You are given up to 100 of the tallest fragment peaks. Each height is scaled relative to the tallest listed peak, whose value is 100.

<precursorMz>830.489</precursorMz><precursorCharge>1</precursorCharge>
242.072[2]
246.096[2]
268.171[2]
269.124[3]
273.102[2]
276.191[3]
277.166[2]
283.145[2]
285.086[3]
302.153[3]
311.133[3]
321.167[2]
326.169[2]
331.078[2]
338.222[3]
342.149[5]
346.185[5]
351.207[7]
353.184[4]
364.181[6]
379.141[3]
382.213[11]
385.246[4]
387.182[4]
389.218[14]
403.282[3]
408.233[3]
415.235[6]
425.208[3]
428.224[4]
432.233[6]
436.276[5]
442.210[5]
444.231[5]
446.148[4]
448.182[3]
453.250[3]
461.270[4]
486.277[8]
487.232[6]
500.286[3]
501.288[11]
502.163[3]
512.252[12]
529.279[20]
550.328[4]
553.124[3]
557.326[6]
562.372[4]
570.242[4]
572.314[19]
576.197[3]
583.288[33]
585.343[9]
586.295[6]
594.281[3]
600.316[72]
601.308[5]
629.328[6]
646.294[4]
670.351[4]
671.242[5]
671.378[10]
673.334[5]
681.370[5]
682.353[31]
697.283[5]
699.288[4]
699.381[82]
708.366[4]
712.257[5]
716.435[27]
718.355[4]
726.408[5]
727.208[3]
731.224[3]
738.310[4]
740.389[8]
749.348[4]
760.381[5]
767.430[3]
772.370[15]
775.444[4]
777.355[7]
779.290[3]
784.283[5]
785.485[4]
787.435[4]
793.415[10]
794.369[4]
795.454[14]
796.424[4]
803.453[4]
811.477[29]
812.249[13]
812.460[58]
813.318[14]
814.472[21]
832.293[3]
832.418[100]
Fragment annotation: y5+ (562.372), y7+ +PG (716.435), b3+ +NPG (269.124), b4+ +I (382.213), b5+ +F (529.279), b6+ +A (600.316), b7+ +V (699.381), b5-NH3+ (512.252), b6-NH3+ (583.288), b7-H2O+ (681.370), b7-NH3+ (682.353), a5+ (501.288), a6+ (572.314), p-H2O+ (812.460), internal PGI (268.171), internal GIFA (389.218), internal PGIF (415.235), internal PGIFA (486.277), internal PGIFAV (585.343)
Proposed peptide: NPGIFAVL (confidence 99%)
Modifications: none
Elemental formula: C40H63N9O10
Calculated monoisotopic mass: 829.4698 Da
Intensity explained: 45%
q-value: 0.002
Order taken from the database: P2-G3

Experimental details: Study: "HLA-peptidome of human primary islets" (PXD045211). Source organism: Homo sapiens. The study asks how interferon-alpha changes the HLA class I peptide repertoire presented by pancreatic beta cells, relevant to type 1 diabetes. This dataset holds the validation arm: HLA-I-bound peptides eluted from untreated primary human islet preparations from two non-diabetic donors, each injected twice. Recorded for this sample: material: pancreatic islets; clinical group: non-diabetic donor; treatment: none (untreated); extract: HLA class I-bound peptides (W6/32 immunoprecipitation). The peptides under study were measured in the absence of a protease digestion step. The instrument used was timsTOF SCP.